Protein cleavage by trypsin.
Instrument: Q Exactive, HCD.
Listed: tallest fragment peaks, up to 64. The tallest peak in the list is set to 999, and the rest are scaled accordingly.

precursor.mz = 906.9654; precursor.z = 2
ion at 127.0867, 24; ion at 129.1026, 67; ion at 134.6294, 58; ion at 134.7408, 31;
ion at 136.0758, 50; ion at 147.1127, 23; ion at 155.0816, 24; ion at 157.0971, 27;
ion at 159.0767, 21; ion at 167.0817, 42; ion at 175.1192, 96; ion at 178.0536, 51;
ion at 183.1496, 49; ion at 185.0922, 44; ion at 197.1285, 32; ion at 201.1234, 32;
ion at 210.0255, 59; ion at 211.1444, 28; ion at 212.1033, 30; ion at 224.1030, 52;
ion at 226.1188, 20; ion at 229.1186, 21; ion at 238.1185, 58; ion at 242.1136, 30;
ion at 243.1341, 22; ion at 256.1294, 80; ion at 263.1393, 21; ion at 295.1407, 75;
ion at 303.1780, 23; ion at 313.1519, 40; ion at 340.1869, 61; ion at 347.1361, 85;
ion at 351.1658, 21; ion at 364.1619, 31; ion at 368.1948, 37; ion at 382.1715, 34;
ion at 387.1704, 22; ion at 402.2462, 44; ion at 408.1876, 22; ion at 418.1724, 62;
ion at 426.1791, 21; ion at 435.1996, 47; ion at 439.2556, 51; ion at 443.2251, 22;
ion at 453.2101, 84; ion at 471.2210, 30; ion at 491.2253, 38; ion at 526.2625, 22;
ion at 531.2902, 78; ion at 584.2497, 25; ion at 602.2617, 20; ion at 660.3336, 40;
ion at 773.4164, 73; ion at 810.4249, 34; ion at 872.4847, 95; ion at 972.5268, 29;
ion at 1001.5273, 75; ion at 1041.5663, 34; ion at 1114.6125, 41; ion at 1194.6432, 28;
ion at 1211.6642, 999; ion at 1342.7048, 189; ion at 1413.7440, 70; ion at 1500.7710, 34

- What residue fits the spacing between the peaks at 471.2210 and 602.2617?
  The difference is 131.0407, which corresponds to methionine (M), residue mass 131.0405.

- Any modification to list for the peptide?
  No modifications to list.

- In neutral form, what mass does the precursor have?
  The m/z less the proton mass (1.00728), all multiplied by 2, is 1811.916 Da.

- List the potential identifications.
  SAGPSAMPLEVLEEVQR
Confidence: 98%
Other candidates: n/a

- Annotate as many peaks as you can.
  1211.6642 y10; 1342.7048 y11; 175.1192 y1; 872.4847 y7; 453.2101 b6-H2O; 256.1294 internal PSA; 531.2902 y4; 295.1407 b4-H2O; 1001.5273 y8; 773.4164 y6; 1413.7440 y12; 340.1869 internal PLE; 238.1185 internal PSA-H2O; 224.1030 internal GPS-H2O; 439.2556 internal PLEV; 183.1496 internal PL-CO; 402.2462 y3; 185.0922 internal PS; 167.0817 internal PS-H2O; 1114.6125 y9; 313.1519 b4; 660.3336 y5; 382.1715 b5-H2O; 1500.7710 y13; 201.1234 internal EV-CO; 242.1136 internal GPS; 471.2210 b6; 1194.6432 y10-NH3; 211.1444 internal PL; 157.0971 internal PS-CO; 584.2497 b7-H2O; 127.0867 internal GP-CO; 155.0816 internal GP; 303.1780 y2; 387.1704 internal PSAM; 243.1341 internal LE; 443.2251 a6; 159.0767 b2; 229.1186 internal EV; 226.1188 internal AGP; 602.2617 b7

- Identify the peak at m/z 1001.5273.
  m/z 1001.5273 is identified as y8, representing the last 8 residues (EVLEEVQR), charge 1+.

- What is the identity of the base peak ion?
  The signal at m/z 1211.6642 is annotated y10: the last 10 residues (PLEVLEEVQR), charge 1+.

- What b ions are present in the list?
  b2, b4, b6 and b7.

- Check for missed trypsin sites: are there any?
  Missed sites: 0.